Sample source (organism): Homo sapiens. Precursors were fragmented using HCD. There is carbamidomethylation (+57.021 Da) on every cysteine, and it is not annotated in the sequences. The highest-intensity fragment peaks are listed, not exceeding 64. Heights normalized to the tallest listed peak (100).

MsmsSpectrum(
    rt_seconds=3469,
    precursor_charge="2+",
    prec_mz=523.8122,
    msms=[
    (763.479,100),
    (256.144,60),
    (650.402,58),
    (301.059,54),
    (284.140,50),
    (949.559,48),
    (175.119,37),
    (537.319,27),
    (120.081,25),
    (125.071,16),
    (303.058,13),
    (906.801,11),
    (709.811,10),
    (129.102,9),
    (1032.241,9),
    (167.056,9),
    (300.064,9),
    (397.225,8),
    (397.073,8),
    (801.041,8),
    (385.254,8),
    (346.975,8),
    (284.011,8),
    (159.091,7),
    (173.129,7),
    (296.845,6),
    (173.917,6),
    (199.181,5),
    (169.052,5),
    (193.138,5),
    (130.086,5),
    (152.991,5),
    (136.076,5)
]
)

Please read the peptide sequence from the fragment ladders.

Precursor m/z 523.8122 at 2+ works out to 1045.610 Da neutral mass.

y ladder (C-terminus first), start = water + proton (19.018):
y1 175.119: +156.101 = R
y? 537.319: +362.200 = a gap, not read here
y? 650.402: +113.083 = L/I
y? 763.479: +113.077 = L/I
y? 949.559: +186.080 = W
Taking the last y ion from MH+ leaves 97.06 = P

Take a proton (1.007) as the start and read the b series from the N-terminus:
b2 284.140: +283.133 = maybe P + W; order not shown
b3 397.225: +113.085 = L/I

Together the steps give PWLL<362.200>R, with each open stretch written as its mass. Leu and Ile weigh the same, so both are written L.

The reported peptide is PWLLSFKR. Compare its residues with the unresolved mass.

362.200: SFK, 362.195 by calculation
Calculated mass 1045.607 Da; observed 1045.610 Da.

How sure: very high
Marked peaks: 120.081 [imm F], 159.091 [imm W], 175.119 [y_1], 256.144 [a_2], 284.140 [b_2], 397.225 [b_3], 537.319 [y_4], 650.402 [y_5], 763.479 [y_6], 949.559 [y_7]